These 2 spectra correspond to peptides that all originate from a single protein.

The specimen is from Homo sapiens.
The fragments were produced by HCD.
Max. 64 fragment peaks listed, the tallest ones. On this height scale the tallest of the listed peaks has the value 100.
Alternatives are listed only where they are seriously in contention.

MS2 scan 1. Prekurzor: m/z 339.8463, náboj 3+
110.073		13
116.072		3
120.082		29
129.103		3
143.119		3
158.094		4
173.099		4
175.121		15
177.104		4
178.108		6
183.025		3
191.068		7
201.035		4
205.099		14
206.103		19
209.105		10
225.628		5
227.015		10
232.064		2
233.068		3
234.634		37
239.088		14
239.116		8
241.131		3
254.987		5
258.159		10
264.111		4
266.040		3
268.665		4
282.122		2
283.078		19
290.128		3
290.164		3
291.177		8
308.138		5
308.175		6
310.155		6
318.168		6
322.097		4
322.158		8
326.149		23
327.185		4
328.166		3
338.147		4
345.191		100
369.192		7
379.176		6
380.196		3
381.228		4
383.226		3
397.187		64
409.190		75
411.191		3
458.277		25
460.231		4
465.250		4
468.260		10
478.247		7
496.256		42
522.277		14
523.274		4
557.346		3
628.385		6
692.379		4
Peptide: STHAVISM[+15.9949]R - 0.99
Peak assignments: 110.073 [imm. H], 158.094 [y1-NH3], 173.099 [y3-CH4SO²⁺], 175.121 [y1], 205.099 [y3²⁺], 258.159 [y2-CH4SO], 308.138 [b3-H2O], 308.175 [int HAV], 310.155 [int THA], 322.158 [y2], 326.149 [b3], 345.191 [y3-CH4SO], 369.192 [a4], 379.176 [b4-H2O], 397.187 [b4], 409.190 [y3], 458.277 [y4-CH4SO], 468.260 [a5], 478.247 [b5-H2O], 496.256 [b5], 522.277 [y4], 557.346 [y5-CH4SO], 628.385 [y6-CH4SO], 692.379 [y6]

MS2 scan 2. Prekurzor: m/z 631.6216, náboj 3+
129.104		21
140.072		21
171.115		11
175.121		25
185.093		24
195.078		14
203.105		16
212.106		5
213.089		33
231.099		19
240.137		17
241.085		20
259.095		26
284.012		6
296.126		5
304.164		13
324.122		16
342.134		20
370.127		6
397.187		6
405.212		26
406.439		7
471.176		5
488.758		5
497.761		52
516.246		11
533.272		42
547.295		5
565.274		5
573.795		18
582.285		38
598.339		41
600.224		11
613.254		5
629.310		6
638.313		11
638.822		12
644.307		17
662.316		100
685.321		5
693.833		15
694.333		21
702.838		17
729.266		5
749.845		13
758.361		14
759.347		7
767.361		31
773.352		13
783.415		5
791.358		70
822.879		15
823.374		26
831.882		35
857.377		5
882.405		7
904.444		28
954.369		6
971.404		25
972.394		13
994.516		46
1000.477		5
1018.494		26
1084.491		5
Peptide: ETEEEEKNLEEQTER - 0.99
Peak assignments: 175.121 [y1], 203.105 [a2], 213.089 [b2-H2O], 231.099 [b2], 241.085 [int EE-H2O], 259.095 [int EE], 304.164 [y2], 342.134 [b3-H2O], 405.212 [y3], 471.176 [b4-H2O], 516.246 [y4-NH3], 533.272 [y4], 573.795 [y9²⁺], 600.224 [b5-H2O], 629.310 [y10-H2O²⁺], 638.313 [y10²⁺], 644.307 [y5-H2O], 662.316 [y5], 693.833 [y11-H2O²⁺], 694.333 [y11-H2O²⁺ isotope], 702.838 [y11²⁺], 729.266 [b6-H2O], 758.361 [y12-H2O²⁺], 767.361 [y12²⁺], 773.352 [y6-H2O], 791.358 [y6], 822.879 [y13-H2O²⁺], 823.374 [y13-NH3²⁺], 831.882 [y13²⁺], 882.405 [y14²⁺], 904.444 [y7], 971.404 [b8-H2O], 972.394 [b8-NH3], 1000.477 [y8-H2O], 1018.494 [y8], 1084.491 [b9-H2O]

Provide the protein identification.
G protein-activated inward rectifier potassium channel 2 (KCNJ6, P48051).

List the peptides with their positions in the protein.
STHAVISMR (206-214), ETEEEEKNLEEQTER (396-410).

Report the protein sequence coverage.
Coverage by residue: 24 of 423 (6%).